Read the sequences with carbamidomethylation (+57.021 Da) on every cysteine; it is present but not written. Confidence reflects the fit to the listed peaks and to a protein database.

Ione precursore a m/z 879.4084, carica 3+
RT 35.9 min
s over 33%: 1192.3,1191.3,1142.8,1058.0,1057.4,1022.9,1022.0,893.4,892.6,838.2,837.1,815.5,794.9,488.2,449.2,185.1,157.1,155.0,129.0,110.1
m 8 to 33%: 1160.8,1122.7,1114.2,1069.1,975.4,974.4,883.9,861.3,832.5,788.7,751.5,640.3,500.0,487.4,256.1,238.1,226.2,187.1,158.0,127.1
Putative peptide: SPAPGLASGDRPPSVSSVHSEGDCNR (strong, 90%)
Calculated monoisotopic mass: 2635.2045 Da
Mass error: -0.4 ppm
Explained intensity: 56%
Backbone bonds with an ion: 10 of 25
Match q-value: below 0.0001
Species: Mus musculus
Precursor neutral mass: 2635.203 Da
Order not fixed by the main ion series: S1-P2, S8-D10, R11-V18, S20-D23, C24-R26
Fragment assignments: 110.1 imm(H), 157.1 a2 or y1-18, 185.1 b2, 238.1 b3-18, 256.1 b3, 449.2 y3, 788.7 y23-18(3+) or y23-17(3+), 837.1 y7, 838.2 y7 isotope, 883.9 y16-17(2+) or y16-18(2+), 892.6 y16(2+), 974.4 y8, 975.4 y8 isotope, 1022.0 y19(2+), 1057.4 y20(2+), 1114.2 y21(2+), 1142.8 y22(2+), 1191.3 y23(2+)

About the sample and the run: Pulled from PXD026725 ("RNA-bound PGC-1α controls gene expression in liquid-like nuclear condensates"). The sample under study is from Mus musculus. Enzyme: trypsin. MS2 resolution: low (0.5 m/z tolerance).